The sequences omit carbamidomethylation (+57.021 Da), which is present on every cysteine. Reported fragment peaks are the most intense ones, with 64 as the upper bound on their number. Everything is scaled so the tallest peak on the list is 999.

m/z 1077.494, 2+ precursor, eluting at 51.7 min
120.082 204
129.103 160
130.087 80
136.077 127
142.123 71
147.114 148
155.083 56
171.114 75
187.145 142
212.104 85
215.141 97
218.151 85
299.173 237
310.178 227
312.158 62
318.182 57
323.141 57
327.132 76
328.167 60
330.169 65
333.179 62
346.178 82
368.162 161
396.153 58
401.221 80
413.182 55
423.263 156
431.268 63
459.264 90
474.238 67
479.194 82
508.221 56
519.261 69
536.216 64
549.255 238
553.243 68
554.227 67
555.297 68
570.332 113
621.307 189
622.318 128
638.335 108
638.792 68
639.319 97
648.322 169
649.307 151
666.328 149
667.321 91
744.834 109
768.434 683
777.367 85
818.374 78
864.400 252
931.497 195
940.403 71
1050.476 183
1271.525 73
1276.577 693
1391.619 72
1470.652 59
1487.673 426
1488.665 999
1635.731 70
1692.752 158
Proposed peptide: LGQYGFPN(deam)PEWSEVSEDAK
How sure: 99%
Formula: C97H136N22O34
Backbone bonds with an ion: 15 of 18
Protein match: MAP kinase-activated protein kinase 3 (MAPKAPK3, Q16644)
Taxon: Homo sapiens
Order taken from the database: L1-G2, Y4-G5, P9-E10
Marked peaks:
147.114 y1
218.151 y2
333.179 y3
549.255 y5
648.322 y6
777.367 y7
864.400 y8
1050.476 y9
1276.577 y11
638.792 y11^2+
1391.619 y12
1488.665 y13
744.834 y13^2+
1635.731 y14
818.374 y14^2+
171.114 b2
299.173 b3
519.261 b5
666.328 b6
1692.752 b15
129.103 y1-18
130.087 y1-17
1470.652 y13-18
649.307 b6-17
638.335 a6
368.162 int YGF
413.182 int PEW
120.082 imm F
136.077 imm Y

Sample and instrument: Derived from Homo sapiens. The digesting enzyme was trypsin. The technique used to fragment the peptides was HCD.